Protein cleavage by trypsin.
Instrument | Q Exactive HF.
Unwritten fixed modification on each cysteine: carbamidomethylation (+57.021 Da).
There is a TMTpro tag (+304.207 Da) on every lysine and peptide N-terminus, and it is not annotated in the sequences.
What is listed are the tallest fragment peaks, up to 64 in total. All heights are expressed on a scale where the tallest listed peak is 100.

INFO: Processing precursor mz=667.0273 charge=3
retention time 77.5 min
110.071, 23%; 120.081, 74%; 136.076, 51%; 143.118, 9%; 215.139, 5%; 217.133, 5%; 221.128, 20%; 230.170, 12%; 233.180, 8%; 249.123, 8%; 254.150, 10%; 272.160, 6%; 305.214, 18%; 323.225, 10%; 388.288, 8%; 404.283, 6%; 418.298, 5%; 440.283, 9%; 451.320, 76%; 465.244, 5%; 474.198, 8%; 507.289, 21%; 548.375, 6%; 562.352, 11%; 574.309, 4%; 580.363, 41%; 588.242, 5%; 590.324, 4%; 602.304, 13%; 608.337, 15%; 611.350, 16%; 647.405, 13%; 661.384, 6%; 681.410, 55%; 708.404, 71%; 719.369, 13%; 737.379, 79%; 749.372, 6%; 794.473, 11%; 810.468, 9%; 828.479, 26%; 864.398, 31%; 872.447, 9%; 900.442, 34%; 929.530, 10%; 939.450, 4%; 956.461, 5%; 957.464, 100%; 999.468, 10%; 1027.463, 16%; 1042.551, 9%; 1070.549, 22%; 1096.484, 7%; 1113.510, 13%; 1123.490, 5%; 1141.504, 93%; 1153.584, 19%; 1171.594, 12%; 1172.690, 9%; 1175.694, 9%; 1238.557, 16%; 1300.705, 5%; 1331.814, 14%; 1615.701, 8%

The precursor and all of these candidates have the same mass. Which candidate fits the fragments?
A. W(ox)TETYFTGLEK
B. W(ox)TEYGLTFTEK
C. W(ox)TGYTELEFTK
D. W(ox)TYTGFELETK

B = W(ox)TEYGLTFTEK. Number of matched b and y ions: 5 for A, 12 for B, 5 for C and 5 for D.

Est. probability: 90%
Explained peaks: [(120.081, "imm(F)"), (136.076, "imm(Y)"), (215.139, "internal-LT"), (221.128, "internal-TF-28"), (249.123, "internal-TF"), (254.150, "internal-GLT-18"), (272.160, "internal-GLT"), (305.214, "tag ion"), (451.320, "y1"), (507.289, "b1"), (562.352, "y2-18"), (580.363, "y2"), (590.324, "b2-18"), (608.337, "b2"), (681.410, "y3"), (719.369, "b3-18"), (737.379, "b3"), (810.468, "y4-18"), (828.479, "y4"), (872.447, "a4"), (900.442, "b4"), (929.530, "y5"), (939.450, "b5-18"), (957.464, "b5"), (1042.551, "a6"), (1070.549, "b6"), (1153.584, "b7-18"), (1171.594, "b7")]